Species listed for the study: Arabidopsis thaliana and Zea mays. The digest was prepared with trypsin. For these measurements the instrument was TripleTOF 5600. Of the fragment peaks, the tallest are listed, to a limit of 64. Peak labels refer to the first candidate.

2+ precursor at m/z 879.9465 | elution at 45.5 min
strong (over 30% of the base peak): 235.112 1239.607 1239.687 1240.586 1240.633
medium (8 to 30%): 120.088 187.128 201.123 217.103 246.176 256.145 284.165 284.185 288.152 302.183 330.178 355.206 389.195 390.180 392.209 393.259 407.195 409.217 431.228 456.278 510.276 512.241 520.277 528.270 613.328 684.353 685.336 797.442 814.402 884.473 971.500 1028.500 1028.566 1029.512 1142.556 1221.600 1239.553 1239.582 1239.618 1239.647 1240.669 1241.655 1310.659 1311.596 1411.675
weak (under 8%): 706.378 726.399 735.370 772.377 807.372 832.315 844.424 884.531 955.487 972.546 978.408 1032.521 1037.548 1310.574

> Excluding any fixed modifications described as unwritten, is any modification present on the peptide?
No modification to report.

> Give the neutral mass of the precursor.
Neutral mass: 1757.878 Da; formula: (m/z − 1.00728) × 2.

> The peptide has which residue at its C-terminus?
Residue: arginine (R).

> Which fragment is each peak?
y3	409.217
y5	613.328
y6	684.353
y7	797.442
y8	884.473
y9	971.500
y10	1028.500
y11	1142.556
y12	1239.607
y13	1310.659
y14	1411.675
y14++	706.378
b2	235.112
b5	520.277
y3-NH3	392.209
y12-H2O	1221.600
b2-H2O	217.103
b3-H2O	330.178
b4-H2O	431.228
int(SSI)	288.152

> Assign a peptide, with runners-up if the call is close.
FSITAPNGSSIAGFYAR (confident)

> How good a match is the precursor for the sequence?
Error in ppm: +2.7 (calculated m/z 879.9441).

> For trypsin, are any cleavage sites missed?
It has none.